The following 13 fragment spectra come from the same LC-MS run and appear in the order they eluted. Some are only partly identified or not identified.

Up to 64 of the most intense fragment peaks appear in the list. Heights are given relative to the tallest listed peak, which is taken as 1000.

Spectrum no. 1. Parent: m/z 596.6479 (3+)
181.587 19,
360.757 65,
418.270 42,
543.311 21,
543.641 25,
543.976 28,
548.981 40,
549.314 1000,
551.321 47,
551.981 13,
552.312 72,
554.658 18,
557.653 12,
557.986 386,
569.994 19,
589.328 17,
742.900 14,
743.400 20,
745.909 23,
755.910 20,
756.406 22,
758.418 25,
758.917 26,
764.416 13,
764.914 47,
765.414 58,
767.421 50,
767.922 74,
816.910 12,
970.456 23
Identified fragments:
mz,ion
360.757,y3++
418.270,y4++
551.321,y6++
589.328,b3-H3PO4
758.418,b8-H3PO4++
758.917,b8-H3PO4++ iso1
970.456,b6-H3PO4
Best candidate: (tmtpro)-NTS(ph)HEDIK(tmtpro)R - 60% or (tmtpro)-NT(ph)SHEDIK(tmtpro)R - 30%

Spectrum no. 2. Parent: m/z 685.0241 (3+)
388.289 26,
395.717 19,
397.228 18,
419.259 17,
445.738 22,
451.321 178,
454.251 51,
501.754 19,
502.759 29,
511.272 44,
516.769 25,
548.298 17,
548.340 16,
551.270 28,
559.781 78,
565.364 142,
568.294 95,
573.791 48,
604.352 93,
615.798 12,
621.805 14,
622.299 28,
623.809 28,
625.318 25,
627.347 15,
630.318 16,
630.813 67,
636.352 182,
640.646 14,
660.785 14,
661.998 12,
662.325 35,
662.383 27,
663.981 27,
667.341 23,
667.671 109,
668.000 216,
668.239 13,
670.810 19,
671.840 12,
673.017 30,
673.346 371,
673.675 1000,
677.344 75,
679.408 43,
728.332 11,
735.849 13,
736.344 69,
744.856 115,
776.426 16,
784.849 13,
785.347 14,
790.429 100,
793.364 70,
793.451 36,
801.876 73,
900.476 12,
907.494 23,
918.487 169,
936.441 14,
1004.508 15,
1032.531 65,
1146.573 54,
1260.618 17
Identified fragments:
mz,ion
397.228,y4++
419.259,b1
445.738,y5-NH3++
451.321,y1
454.251,y5++
502.759,y6-NH3++
511.272,y6++
548.298,b2
548.340,y2-NH3
559.781,y7-NH3++
565.364,y2
568.294,y7++
623.809,y8-NH3++
662.383,y3-NH3
677.344,b3
679.408,y3
776.426,y4-NH3
790.429,b4
793.451,y4
900.476,b5-H2O
907.494,y5
918.487,b5
1004.508,y6-NH3
1032.531,b6
1146.573,b7
1260.618,b8
Best candidate: (tmtpro)-NEELQNNNNNNK(tmtpro) - 99%
Calculated monoisotopic mass: 2052.0481 Da | Explained intensity: 32%

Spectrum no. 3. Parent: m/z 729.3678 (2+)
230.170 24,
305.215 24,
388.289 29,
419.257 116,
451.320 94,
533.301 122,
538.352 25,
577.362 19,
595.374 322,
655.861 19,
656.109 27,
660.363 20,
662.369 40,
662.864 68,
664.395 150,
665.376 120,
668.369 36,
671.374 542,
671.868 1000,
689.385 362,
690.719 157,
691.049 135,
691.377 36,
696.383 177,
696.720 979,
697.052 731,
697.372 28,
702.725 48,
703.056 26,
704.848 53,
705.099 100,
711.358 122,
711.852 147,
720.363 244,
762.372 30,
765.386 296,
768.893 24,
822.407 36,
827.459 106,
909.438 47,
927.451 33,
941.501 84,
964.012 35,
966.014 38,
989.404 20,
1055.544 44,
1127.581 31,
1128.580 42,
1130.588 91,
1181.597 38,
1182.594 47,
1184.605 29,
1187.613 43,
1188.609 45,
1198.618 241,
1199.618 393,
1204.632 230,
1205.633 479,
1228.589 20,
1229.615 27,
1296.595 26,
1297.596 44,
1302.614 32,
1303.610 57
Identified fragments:
mz,ion
305.215,intact tag
419.257,b1
451.320,y1
533.301,b2
538.352,y2
577.362,y3-H2O
595.374,y3
664.395,y4-H3PO4
668.369,a3
720.363,prec-H2O++
762.372,y4
765.386,b4-H3PO4
822.407,b5-H3PO4
827.459,y5-H3PO4
909.438,b6-H3PO4
941.501,y6-H3PO4
989.404,b6-H2O
Best candidate: (tmtpro)-NNYS(ph)GSK(tmtpro) - 99%
Calculated monoisotopic mass: 1456.7209 Da | Explained intensity: 20%

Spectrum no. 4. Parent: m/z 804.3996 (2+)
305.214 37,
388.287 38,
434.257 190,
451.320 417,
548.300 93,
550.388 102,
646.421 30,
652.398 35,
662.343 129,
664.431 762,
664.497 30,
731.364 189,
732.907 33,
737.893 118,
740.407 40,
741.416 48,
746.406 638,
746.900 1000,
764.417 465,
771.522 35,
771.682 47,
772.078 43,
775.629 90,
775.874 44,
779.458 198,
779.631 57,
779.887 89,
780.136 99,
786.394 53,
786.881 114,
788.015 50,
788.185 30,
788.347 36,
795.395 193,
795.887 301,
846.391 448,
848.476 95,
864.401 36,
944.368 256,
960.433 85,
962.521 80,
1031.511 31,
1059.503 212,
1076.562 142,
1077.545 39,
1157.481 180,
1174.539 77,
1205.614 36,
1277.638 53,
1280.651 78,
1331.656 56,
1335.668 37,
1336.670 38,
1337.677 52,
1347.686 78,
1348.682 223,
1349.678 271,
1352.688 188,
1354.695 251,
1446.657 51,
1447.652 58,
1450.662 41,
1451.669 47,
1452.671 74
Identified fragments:
mz,ion
305.214,intact tag
434.257,b1
451.320,y1
548.300,b2
550.388,y2
646.421,y3-H2O
662.343,b3
664.431,y3
731.364,b4-H3PO4
779.458,y4
795.395,prec-H2O++
795.887,prec-NH3++
846.391,b5-H3PO4
848.476,y5-H3PO4
944.368,b5
960.433,b6-H3PO4
962.521,y6-H3PO4
1059.503,b7-H3PO4
1076.562,y7-H3PO4
1157.481,b7
1174.539,y7
Best candidate: (tmtpro)-ENNS(ph)DNVK(tmtpro) - 99%
Calculated monoisotopic mass: 1606.7849 Da | Explained intensity: 46%

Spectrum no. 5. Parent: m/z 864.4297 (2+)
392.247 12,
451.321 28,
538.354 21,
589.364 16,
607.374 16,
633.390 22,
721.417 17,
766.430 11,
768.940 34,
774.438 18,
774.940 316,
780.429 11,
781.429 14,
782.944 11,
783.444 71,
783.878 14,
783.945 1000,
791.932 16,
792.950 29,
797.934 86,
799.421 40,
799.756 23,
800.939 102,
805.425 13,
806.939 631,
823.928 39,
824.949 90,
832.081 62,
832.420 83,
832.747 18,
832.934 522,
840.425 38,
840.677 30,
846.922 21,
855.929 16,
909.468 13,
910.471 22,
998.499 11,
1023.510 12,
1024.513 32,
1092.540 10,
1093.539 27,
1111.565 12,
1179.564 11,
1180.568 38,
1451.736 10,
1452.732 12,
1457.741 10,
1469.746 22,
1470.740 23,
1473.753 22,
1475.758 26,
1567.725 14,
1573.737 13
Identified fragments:
mz,ion
392.247,b1
451.321,y1
538.354,y2
607.374,y3-H3PO4
633.390,b3
721.417,y4-H3PO4
780.429,b4
909.468,b5
1023.510,b6
1092.540,b7-H3PO4
1179.564,b8-H3PO4
Best candidate: (tmtpro)-SQLM(ox)ENS(ph)SK(tmtpro) - 85%
Calculated monoisotopic mass: 1726.8458 Da | Explained intensity: 5%

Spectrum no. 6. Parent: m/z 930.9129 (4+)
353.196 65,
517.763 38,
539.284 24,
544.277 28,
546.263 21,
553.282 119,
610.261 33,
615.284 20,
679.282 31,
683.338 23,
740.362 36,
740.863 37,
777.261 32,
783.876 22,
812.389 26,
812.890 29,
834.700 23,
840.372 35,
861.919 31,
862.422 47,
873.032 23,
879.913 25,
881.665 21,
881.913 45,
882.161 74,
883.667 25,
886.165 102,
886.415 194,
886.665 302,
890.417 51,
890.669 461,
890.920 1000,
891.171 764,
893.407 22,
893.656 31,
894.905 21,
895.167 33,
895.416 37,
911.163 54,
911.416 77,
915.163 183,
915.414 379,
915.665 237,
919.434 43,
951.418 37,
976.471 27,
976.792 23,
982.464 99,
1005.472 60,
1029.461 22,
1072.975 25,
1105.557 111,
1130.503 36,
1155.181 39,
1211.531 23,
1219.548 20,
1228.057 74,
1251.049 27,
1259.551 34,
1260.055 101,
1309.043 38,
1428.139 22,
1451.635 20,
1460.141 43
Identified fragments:
mz,ion
353.196,b3++
517.763,b6++
544.277,b7-H2O++
546.263,y5-CH4SO
553.282,b7++
610.261,y5
679.282,y6-H3PO4
683.338,b9++
740.362,b10++
740.863,b10++ iso1
777.261,y6
783.876,b11++
812.389,b12++
812.890,b12++ iso1
861.919,b13++
862.422,b13++ iso1
1105.557,b7
1211.531,y10-H3PO4
1259.551,y23-H3PO4++
Best candidate: (tmtpro)-REDNNTAPYNSGVNLSSSSNFRNDS(ph)SSNM(ox)R - 75% or (tmtpro)-REDNNTAPYNSGVNLSSSSNFRNDSSS(ph)NM(ox)R - 5% or (tmtpro)-REDNNTAPYNSGVNLSSSSNFRNDSS(ph)SNM(ox)R - 5%

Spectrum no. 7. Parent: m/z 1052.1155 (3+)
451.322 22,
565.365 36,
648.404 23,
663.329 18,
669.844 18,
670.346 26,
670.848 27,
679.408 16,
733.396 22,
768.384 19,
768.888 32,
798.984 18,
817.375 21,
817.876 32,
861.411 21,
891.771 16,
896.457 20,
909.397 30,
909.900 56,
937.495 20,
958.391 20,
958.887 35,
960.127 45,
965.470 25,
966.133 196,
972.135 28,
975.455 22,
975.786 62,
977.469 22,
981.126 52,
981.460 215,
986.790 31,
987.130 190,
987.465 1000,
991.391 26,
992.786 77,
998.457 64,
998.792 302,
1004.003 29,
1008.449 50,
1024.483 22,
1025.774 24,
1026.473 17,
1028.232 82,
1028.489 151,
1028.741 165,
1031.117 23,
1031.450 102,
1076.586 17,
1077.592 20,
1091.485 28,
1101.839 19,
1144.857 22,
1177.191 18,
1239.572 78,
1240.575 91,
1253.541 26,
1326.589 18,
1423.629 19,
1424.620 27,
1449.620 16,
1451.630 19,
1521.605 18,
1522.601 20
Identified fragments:
mz,ion
451.322,y1
565.365,y2
648.404,y3-CH4SO
669.844,y8++
670.346,y8++ iso1
670.848,y8++ iso2
733.396,b3
768.384,y10-H3PO4++
768.888,y10-H3PO4++ iso1
817.375,y10++
817.876,y10++ iso1
896.457,b4
909.397,y12-H3PO4++
909.900,y12-H3PO4++ iso1
958.391,y12++
958.887,y12++ iso1
1076.586,y6
1077.592,y6 iso1
1239.572,b7
1240.575,b7 iso1
1423.629,b9-H3PO4
1424.620,b9-H3PO4 iso1
1521.605,b9
1522.601,b9 iso1
Best candidate: (tmtpro)-YQHYNNDS(ph)DNT(ph)FDLNHM(ox)NK(tmtpro) - 90%
Calculated monoisotopic mass: 3153.3186 Da | Explained intensity: 18%

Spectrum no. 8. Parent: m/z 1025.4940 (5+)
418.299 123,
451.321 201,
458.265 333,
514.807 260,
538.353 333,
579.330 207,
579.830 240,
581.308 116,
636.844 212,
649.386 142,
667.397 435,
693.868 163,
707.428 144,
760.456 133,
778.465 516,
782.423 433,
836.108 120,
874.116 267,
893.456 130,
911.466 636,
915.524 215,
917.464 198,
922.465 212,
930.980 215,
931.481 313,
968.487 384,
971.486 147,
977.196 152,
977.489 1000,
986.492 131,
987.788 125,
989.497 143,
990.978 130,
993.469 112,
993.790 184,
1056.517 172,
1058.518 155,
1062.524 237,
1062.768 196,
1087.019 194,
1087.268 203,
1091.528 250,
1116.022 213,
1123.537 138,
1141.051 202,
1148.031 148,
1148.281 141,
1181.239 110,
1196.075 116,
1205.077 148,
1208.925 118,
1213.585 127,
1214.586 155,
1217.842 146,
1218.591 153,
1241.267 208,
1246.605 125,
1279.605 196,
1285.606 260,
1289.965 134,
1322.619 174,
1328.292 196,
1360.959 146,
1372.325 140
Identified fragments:
mz,ion
418.299,b1
451.321,y1
458.265,b6++
514.807,b7++
538.353,y2
579.330,b8++
579.830,b8++ iso1
581.308,y7++
649.386,y3-H2O
667.397,y3
707.428,b4
760.456,b5-H2O
778.465,b5
782.423,y4
893.456,y5-H2O
911.466,y5
915.524,b6
922.465,y13-NH3++
930.980,y13++
931.481,y13++ iso1
1058.518,y16-H3PO4++
Best candidate: (tmtpro)-ITSTAHLENNTNNQGNGK(tmtpro)DEYAS(ph)DTLLQDEHLEDESK(tmtpro) - 45% or (tmtpro)-ITSTAHLENNT(ph)NNQGNGK(tmtpro)DEYASDTLLQDEHLEDESK(tmtpro) - 35% or (tmtpro)-ITSTAHLENNTNNQGNGK(tmtpro)DEYASDT(ph)LLQDEHLEDESK(tmtpro) - 5%

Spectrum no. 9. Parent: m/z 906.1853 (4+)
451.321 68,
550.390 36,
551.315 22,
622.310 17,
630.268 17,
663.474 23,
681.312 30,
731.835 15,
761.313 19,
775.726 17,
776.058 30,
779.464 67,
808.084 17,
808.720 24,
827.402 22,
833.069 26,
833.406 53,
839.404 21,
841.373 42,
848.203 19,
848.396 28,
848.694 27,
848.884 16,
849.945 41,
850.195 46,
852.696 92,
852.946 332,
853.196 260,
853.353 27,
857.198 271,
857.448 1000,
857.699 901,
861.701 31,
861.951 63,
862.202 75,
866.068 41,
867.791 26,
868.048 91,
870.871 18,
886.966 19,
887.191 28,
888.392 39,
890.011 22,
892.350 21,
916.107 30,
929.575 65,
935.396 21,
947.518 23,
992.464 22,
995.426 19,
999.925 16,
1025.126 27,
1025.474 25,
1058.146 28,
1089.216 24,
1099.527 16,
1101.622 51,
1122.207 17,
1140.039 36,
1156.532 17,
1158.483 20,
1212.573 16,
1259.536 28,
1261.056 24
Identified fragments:
mz,ion
451.321,y1
550.390,y2
551.315,y7++
663.474,y3
779.464,b4
808.084,y15+++
929.575,y5
1101.622,y7
1261.056,b15++
Best candidate: (tmtpro)-VLFDS(ph)S(ph)SEREDDEK(tmtpro)DGDHEIVK(tmtpro) - 35% or (tmtpro)-VLFDS(ph)SS(ph)EREDDEK(tmtpro)DGDHEIVK(tmtpro) - 30% or (tmtpro)-VLFDSS(ph)S(ph)EREDDEK(tmtpro)DGDHEIVK(tmtpro) - 25%

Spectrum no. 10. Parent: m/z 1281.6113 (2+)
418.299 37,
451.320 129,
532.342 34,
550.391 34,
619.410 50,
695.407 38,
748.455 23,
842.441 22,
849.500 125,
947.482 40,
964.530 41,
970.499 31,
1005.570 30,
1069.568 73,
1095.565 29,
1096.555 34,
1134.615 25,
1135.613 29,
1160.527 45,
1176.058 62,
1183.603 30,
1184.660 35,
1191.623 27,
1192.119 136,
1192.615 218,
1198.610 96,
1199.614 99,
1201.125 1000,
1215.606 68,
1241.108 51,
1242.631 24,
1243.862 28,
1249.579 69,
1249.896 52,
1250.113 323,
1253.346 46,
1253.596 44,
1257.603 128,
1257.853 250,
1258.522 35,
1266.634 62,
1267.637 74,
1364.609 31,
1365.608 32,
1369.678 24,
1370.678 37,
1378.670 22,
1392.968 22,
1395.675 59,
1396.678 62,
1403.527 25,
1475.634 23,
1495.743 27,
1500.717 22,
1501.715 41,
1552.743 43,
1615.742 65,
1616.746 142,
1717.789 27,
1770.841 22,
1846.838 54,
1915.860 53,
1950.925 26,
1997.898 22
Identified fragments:
mz,ion
418.299,b1
451.320,y1
532.342,b2
550.391,y2
619.410,y3-H3PO4
695.407,b3
748.455,y4-H3PO4
842.441,b4
849.500,y5-H3PO4
947.482,y5
964.530,y6-H3PO4
970.499,b5
1005.570,b6-CH4SO
1069.568,b6
1095.565,y7-H3PO4
1134.615,b7-CH4SO
1135.613,b7-CH4SO iso1
1198.610,b7
1199.614,b7 iso1
1266.634,y9-H3PO4
1267.637,y9-H3PO4 iso1
1364.609,y9
1365.608,y9 iso1
1369.678,b9
1370.678,b9 iso1
1395.675,y10-H3PO4
1396.678,y10-H3PO4 iso1
1475.634,y10-H2O
1500.717,b10
1615.742,b11
Best candidate: (tmtpro)-INYM(ox)QVEGNMDTES(ph)VK(tmtpro) - 95%
Calculated monoisotopic mass: 2561.2040 Da | Explained intensity: 31%

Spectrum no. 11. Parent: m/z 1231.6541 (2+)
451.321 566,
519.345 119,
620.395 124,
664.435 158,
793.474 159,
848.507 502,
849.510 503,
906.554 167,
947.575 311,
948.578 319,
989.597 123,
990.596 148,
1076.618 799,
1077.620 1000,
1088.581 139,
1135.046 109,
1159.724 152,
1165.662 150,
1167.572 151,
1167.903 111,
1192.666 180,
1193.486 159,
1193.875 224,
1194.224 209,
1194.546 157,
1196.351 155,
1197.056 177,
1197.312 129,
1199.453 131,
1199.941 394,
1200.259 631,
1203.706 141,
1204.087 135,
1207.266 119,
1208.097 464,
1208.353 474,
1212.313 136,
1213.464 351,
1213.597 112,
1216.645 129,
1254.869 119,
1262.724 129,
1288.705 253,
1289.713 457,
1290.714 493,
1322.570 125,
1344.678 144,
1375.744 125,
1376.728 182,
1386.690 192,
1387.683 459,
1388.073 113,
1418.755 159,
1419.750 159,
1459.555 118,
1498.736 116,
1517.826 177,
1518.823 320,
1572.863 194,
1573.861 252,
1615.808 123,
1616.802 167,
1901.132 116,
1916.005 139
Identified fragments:
mz,ion
451.321,y1
519.345,b2
620.395,b3
664.435,y3
793.474,y4
848.507,b5
849.510,b5 iso1
906.554,y5
947.575,b6
948.578,b6 iso1
989.597,y6-H3PO4
990.596,y6-H3PO4 iso1
1076.618,b7
1077.620,b7 iso1
1288.705,y9-H3PO4
1375.744,b10
1386.690,y9
Best candidate: (tmtpro)-TITLDVEPSDT(ph)IENVK(tmtpro) - 98%
Calculated monoisotopic mass: 2461.2850 Da | Explained intensity: 37%

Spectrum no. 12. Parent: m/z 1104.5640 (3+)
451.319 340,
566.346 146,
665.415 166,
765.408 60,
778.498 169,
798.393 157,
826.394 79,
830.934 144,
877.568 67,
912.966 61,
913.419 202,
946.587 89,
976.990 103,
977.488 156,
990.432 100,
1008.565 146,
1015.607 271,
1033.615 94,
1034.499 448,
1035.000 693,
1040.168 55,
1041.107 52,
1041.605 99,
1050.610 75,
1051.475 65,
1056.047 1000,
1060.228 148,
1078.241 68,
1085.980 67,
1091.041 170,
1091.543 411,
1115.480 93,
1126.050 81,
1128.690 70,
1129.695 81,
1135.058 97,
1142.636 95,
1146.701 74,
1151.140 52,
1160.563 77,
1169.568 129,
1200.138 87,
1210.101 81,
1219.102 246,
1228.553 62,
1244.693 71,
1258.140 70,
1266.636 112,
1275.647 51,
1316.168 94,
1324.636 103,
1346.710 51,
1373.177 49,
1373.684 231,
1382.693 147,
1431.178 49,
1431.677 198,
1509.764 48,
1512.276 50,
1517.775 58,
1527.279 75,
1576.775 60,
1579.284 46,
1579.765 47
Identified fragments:
mz,ion
451.319,y1
566.346,y2
665.415,y3
778.498,y4
798.393,b4
830.934,b9++
877.568,y5
913.419,b5
946.587,y6-H3PO4
976.990,b11++
977.488,b11++ iso1
1033.615,y7-H3PO4
1034.499,b12++
1035.000,b12++ iso1
1091.041,b13++
1091.543,b13++ iso1
1115.480,b7
1126.050,b14-NH3++
1146.701,y8-H3PO4
1151.140,y15-H3PO4++
1200.138,y15++
1228.553,b8
1244.693,y8
1431.178,b19++
Best candidate: (tmtpro)-YNTDDSDIK(tmtpro)YEDISS(ph)VIVDK(tmtpro) - 90% or (tmtpro)-YNTDDSDIK(tmtpro)YEDIS(ph)SVIVDK(tmtpro) - 10%
Calculated monoisotopic mass: 3310.6679 Da | Explained intensity: 47%

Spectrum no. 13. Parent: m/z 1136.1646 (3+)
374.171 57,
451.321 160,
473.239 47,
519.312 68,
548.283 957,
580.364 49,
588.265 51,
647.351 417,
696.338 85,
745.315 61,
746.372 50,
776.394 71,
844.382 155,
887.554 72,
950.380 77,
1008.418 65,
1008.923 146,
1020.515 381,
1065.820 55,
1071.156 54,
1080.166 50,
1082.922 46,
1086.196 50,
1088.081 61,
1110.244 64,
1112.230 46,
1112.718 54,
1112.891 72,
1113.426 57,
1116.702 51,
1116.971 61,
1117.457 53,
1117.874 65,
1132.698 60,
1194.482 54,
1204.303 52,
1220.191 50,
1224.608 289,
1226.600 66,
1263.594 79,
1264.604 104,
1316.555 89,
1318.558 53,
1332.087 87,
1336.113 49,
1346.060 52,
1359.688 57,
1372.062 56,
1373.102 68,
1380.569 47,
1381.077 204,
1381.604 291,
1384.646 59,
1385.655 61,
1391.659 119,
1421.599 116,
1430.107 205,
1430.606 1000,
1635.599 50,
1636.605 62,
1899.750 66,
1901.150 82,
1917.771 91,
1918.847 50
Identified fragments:
mz,ion
374.171,int. PFE
473.239,int. PFEV
519.312,b2
548.283,y4
647.351,y5
696.338,y11++
776.394,y6
1020.515,y8
1224.608,b8
1263.594,y10
1264.604,y10 iso1
1384.646,b9
1385.655,b9 iso1
1391.659,y11
Best candidate: (tmtpro)-DVFTNDEVC(cam)SDSY(ph)VQQDPFEVPEFR - 55% or (tmtpro)-DVFTNDEVC(cam)SDS(ph)YVQQDPFEVPEFR - 20% or (tmtpro)-DVFTNDEVC(cam)S(ph)DSYVQQDPFEVPEFR - 15%

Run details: In terms of species, the sample is from Plasmodium falciparum 3D7. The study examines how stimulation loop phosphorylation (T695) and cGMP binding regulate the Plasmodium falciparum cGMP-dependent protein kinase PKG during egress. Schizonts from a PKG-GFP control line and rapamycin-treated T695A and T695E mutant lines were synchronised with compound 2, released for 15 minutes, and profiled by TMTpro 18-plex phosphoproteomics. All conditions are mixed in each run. Conditions of this sample: strain: 3D7; material: schizonts; treatment: compound 2 for 2 h then washout for 15 min; extract: phosphopeptides (SMOAC TiO2 and Fe-NTA), high pH reversed-phase fraction; tmt mix: PKG-GFP control, pkg T695A and pkg T695E lines (rapamycin treated), 3 biological x 2 technical replicates; fraction: 4. Digestion enzyme: trypsin. Run on Orbitrap Eclipse, fragmented with CID.